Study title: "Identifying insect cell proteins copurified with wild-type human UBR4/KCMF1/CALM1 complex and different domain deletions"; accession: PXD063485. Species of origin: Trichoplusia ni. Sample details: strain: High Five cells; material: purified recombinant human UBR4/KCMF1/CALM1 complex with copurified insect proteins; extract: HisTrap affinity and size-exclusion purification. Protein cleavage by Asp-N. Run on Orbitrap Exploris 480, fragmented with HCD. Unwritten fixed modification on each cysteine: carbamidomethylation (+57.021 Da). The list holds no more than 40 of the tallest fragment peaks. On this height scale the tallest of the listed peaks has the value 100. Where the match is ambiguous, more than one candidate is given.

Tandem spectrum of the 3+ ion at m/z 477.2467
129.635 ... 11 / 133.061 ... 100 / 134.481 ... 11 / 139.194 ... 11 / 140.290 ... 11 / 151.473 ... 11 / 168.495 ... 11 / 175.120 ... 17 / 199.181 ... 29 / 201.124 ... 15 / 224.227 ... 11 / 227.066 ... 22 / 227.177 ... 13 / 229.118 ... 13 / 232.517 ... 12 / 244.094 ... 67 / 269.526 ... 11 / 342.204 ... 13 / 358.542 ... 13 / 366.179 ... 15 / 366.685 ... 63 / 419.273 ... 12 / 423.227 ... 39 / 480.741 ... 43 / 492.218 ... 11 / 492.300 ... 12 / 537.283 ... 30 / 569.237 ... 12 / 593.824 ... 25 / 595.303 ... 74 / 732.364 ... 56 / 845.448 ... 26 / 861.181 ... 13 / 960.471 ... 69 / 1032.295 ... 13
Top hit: DQLIDLHCFLR
Probability: 99%
Calculated monoisotopic mass: 1428.7184 Da
Explained intensity: 69%
Protein match: Spectrin beta chain, non-erythrocytic 1 isoform X1 (LOC113507246, A0A7E5WZP3)
Organism: Trichoplusia ni
Neutral mass: 1428.718 Da
Residues the ladder does not order: D1-Q2, C8-L10
Peaks accounted for:
ion	m/z
y1	175.120
int(LI-CO)	199.181
int(ID-CO)	201.124
b2-NH3	227.066
int(LI)	227.177
int(ID)	229.118
b2	244.094
int(LID)	342.204
int(DLH)	366.179
y5^2	366.685
y6^2	423.227
y7^2	480.741
y8^2	537.283
y9^2	593.824
y4	595.303
y5	732.364
y6	845.448
y7	960.471